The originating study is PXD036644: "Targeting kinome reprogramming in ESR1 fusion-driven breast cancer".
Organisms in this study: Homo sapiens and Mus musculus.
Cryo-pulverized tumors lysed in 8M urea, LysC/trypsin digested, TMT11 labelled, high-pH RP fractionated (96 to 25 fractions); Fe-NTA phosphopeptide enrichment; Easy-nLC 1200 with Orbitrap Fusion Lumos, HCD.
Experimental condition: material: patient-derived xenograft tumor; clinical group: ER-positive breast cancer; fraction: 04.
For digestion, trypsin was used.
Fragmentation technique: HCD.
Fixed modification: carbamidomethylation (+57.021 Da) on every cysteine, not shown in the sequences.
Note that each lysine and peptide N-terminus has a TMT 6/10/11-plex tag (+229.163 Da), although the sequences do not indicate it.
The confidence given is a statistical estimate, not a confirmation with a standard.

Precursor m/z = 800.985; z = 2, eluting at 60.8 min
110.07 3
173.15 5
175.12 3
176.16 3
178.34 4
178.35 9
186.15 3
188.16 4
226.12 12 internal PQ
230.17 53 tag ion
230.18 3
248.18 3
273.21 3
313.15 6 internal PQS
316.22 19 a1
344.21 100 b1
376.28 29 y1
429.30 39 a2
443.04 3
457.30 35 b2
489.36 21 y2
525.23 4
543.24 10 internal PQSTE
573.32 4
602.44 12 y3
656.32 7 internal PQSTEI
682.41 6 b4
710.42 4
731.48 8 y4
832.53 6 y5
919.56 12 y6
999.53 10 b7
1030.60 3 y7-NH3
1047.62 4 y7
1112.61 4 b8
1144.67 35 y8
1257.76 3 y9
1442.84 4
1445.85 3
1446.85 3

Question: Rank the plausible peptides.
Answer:
1. NIPQSTEILK	99%

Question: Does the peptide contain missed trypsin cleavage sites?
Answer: It has none.

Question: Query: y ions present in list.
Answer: y1, y2, y3, y4, y5, y6, y7, y8 and y9.